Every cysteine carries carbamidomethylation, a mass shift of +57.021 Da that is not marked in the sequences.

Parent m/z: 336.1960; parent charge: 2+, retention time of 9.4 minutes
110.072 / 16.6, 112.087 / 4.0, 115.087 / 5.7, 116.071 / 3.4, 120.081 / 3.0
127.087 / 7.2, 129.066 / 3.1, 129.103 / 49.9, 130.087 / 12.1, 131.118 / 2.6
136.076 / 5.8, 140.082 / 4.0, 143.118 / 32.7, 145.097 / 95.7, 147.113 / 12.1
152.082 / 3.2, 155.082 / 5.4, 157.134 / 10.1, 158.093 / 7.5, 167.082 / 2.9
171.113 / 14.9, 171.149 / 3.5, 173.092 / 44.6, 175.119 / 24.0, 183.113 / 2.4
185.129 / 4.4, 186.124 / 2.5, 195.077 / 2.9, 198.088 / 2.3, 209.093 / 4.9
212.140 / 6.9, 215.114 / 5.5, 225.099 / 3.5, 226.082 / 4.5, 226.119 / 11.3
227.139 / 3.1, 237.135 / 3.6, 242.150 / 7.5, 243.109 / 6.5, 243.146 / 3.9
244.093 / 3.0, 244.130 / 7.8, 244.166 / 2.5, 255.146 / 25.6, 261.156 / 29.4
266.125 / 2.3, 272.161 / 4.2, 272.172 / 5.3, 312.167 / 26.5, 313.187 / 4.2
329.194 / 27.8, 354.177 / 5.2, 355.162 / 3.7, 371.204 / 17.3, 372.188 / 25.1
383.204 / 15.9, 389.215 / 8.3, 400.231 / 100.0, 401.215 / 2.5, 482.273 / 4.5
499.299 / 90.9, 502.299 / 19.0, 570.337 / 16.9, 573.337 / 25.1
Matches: {"TAVAGPR": "99%"}
Mods: none; Explained intensity: 62%; Bonds covered: 6 of 6; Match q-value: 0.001; From protein: Tensin-1 (Tns1, E9Q0S6); Residues: 1187-1193; Species: Mus musculus; Residues whose order the peaks leave open: none
Identified fragments:
- y(1), 175.12
- y(2), 272.17
- y(3), 329.19
- y(4), 400.23
- y(5), 499.30
- y(6), 570.34
- b(2), 173.09
- b(3), 272.16
- y(1)-17, 158.09
- y(2)-17, 255.15
- y(3)-17, 312.17
- y(4)-17, 383.20
- y(5)-17, 482.27
- b(2)-18, 155.08
- a(2), 145.10
- a(3), 244.17
- internal AG, 129.07
- internal AV-28, 143.12
- internal AV, 171.11
- internal AGP, 226.12
- internal AVA, 242.15
- imm R-17, 112.09

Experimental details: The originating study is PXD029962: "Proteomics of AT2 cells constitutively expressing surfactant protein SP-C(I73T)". The sample was taken from Mus musculus. The sample: strain: C57BL/6J; material: isolated lung alveolar type 2 cells; genotype: Sftpc I73T knock-in with Emc3 deletion in AT2 cells (I73T/CreERT;Emc3 flox/flox). The peptides come from proteins digested with trypsin. Acquisition: HCD on Q Exactive HF.